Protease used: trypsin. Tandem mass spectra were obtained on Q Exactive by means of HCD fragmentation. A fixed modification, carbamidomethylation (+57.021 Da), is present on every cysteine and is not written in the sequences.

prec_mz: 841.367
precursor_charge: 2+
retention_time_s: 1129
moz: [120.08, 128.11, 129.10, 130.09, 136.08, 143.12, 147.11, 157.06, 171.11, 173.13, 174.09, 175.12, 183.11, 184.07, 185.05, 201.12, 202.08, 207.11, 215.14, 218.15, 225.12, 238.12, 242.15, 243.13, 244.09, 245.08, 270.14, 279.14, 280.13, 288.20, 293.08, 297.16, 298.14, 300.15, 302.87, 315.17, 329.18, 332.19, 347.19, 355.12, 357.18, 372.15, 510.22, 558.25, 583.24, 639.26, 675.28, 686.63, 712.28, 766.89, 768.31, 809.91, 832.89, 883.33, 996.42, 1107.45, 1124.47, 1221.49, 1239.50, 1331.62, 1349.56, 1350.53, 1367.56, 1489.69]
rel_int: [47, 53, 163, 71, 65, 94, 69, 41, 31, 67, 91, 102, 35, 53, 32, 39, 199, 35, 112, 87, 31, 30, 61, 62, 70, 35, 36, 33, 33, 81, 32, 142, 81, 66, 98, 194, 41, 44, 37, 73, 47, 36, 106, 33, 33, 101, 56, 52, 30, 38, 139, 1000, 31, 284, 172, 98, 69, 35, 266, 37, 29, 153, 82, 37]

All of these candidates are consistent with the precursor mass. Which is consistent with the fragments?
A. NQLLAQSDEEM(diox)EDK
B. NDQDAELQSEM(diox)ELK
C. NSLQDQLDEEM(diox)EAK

C - NSLQDQLDEEM(diox)EAK. How many b and y ions does each candidate match? 1 for A, 1 for B and 14 for C.

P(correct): 90%
Explained peaks:
129.10: y1-18
130.09: y1-17
147.11: y1
174.09: a2
184.07: b2-18
185.05: b2-17
201.12: y2-17
202.08: b2
218.15: y2
242.15: internal LQ
244.09: internal QD
245.08: internal DE
293.08: internal EM(diox)
297.16: b3-18
298.14: b3-17
315.17: b3
329.18: y3-18
347.19: y3
357.18: internal LQD
372.15: internal QDQ
510.22: y4
558.25: b5
639.26: y5
675.28: y11-18^2
768.31: y6
883.33: y7
996.42: y8
1107.45: y9-17
1124.47: y9
1221.49: y10-18
1239.50: y10
1349.56: y11-18
1350.53: y11-17
1367.56: y11